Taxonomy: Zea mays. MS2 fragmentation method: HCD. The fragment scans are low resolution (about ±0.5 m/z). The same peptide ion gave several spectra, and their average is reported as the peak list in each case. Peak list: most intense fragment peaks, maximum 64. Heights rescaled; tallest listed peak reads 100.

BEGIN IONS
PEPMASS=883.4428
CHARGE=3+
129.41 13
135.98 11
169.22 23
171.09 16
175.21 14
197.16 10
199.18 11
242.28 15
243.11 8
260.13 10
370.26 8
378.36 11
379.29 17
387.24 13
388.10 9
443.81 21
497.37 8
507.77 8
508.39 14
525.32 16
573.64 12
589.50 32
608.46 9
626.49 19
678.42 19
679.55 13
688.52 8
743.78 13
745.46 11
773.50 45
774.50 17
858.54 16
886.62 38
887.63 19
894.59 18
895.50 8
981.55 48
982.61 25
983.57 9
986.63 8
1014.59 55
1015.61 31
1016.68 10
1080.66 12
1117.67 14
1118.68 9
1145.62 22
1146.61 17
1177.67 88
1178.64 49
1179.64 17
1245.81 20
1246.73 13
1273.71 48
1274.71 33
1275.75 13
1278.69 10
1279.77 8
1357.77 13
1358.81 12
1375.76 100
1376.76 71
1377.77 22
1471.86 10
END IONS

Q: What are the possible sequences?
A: RDGPVTFLQMQPTPVSSEGIEGFR
Probability correct: 0.99

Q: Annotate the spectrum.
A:
- 175.21: y1
- 379.29: y3
- 678.42: y6
- 894.59: y8
- 981.55: y9
- 1080.66: y10
- 1177.67: y11
- 589.50: y11 2+
- 1278.69: y12
- 1375.76: y13
- 688.52: y13 2+
- 525.32: b5
- 626.49: b6
- 773.50: b7
- 387.24: b7 2+
- 886.62: b8
- 443.81: b8 2+
- 507.77: b9 2+
- 1145.62: b10
- 573.64: b10 2+
- 1273.71: b11
- 1471.86: b13
- 1357.77: y13-H2O
- 608.46: b6-H2O
- 497.37: a5
- 745.46: a7
- 858.54: a8
- 1117.67: a10
- 1014.59: b9 or b19 2+
- 774.50: b7 isotope
- 887.63: b8 isotope
- 895.50: y8 isotope
- 982.61: y9 isotope
- 1146.61: b10 isotope
- 1178.64: y11 isotope
- 1274.71: b11 isotope
- 1279.77: y12 isotope
- 1358.81: y13-H2O isotope
- 1376.76: y13 isotope